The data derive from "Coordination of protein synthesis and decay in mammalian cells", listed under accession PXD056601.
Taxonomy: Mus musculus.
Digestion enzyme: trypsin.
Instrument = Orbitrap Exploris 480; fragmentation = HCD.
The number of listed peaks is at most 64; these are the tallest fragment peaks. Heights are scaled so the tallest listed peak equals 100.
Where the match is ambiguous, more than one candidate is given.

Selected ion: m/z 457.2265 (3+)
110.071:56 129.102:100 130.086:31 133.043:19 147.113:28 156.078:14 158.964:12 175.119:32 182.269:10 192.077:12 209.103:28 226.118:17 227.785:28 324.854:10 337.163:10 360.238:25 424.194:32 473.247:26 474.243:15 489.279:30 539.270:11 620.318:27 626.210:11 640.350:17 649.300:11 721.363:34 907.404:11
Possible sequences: {"AHQSPQTMEGKR": "99%"}
Molecular formula: C55H92N20O19S
Error: +0.6 ppm
Share of listed intensity explained: 46%
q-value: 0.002
Protein: Serine/threonine-protein phosphatase 6 regulatory subunit 1 (Ppp6r1, Q7TSI3)
Neutral mass: 1368.658 Da
Annotated peaks: 110.071 (immonium H), 721.363 (y6), 424.194 (b4), 175.119 (y1), 489.279 (y4), 209.103 (b2), 620.318 (y5), 360.238 (y3), 226.118 (int(PQ)), 649.300 (b6), 337.163 (b3)